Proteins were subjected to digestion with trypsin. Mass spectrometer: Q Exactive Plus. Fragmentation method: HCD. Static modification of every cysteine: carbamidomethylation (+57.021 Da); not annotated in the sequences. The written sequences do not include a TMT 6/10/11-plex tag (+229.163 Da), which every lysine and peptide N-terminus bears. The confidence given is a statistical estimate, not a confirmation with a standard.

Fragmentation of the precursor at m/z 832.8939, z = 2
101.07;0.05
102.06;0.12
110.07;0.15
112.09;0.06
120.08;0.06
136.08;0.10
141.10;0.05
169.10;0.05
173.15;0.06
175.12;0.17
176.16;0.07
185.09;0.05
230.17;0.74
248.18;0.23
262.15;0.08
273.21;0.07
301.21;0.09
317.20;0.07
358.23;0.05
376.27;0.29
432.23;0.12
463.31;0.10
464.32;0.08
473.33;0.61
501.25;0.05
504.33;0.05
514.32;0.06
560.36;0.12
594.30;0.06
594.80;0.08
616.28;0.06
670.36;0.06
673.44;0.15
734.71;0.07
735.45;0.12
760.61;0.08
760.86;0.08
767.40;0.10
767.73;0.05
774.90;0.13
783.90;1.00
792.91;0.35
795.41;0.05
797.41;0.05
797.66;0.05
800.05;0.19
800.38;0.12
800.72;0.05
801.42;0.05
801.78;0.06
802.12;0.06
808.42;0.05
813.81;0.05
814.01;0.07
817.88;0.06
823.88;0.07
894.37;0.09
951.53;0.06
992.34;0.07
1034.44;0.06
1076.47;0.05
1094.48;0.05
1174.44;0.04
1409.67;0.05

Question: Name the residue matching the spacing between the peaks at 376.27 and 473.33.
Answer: Peak-to-peak difference 97.06; matches proline (P), residue mass 97.05.

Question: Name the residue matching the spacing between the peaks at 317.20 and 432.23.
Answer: A gap of 115.03 fits aspartate (D), residue mass 115.03.

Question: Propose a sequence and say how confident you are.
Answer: SDS(ph)DYDLSPK
Confidence: firm

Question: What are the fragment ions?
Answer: 376.27: y1 +K | 473.33: y2 +P | 560.36: y3 +S | 673.44: y4 +L | 951.53: y6 +YD | 317.20: b1 +S | 432.23: b2 +D | 992.34: b6 | 501.25: b3-H3PO4 | 616.28: b4-H3PO4 | 894.37: b6-H3PO4 | 1094.48: b8-H3PO4 | 1174.44: b8-H2O | 783.90: p-H3PO4 2+ | 823.88: p-H2O 2+ | 136.08: imm Y | 230.17: whole tag